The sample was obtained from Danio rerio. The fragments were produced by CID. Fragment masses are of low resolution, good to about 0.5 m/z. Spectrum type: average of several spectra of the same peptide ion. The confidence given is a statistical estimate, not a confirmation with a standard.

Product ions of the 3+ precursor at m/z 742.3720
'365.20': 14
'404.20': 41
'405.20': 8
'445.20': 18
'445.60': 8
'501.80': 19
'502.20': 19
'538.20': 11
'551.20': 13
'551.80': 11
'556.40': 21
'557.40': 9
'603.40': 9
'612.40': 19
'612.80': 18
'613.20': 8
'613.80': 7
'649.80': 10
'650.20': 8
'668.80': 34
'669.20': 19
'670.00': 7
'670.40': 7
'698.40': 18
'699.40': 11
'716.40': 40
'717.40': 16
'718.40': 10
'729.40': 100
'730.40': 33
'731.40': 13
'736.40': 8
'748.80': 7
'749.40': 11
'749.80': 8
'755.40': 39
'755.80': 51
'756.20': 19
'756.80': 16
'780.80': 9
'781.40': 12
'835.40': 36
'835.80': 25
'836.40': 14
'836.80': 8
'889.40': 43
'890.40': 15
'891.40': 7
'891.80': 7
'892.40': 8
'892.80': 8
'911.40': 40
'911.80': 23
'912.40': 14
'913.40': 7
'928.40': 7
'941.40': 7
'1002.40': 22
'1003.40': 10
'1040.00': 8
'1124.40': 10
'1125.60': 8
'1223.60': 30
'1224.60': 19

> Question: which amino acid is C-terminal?
Residue: lysine (K).

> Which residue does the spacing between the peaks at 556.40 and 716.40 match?
The observed gap, 160.00, agrees with the residue mass of cysteine (C) with carbamidomethylation, 160.03.

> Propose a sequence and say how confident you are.
IETVLC[+57.0215]PDPVVIC[+57.0215]PDLPC[+57.0215]K [secure, 99%]

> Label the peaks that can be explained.
365.20: y6++; 404.20: y3; 405.20: y3 13C; 445.20: y7++; 501.80: y8++; 551.20: y9++; 556.40: b5; 557.40: b5 13C; 603.40: b11-H2O++; 612.40: b11++; 649.80: y11++; 668.80: b12++; 716.40: b6; 717.40: b6 13C; 729.40: y6; 730.40: y6 13C; 736.40: precursor-H2O+++; 748.80: b13++; 755.80: y13++; 835.40: y14++; 889.40: y7; 890.40: y7 13C; 892.40: y15++; 911.40: b16++; 928.40: b8; 941.40: y16++; 1002.40: y8; 1003.40: y8 13C; 1040.00: b18++; 1223.60: b11; 1224.60: b11 13C

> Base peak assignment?
The peak at m/z 729.40 is y6: the last 6 residues (PDLPCK), charge 1+.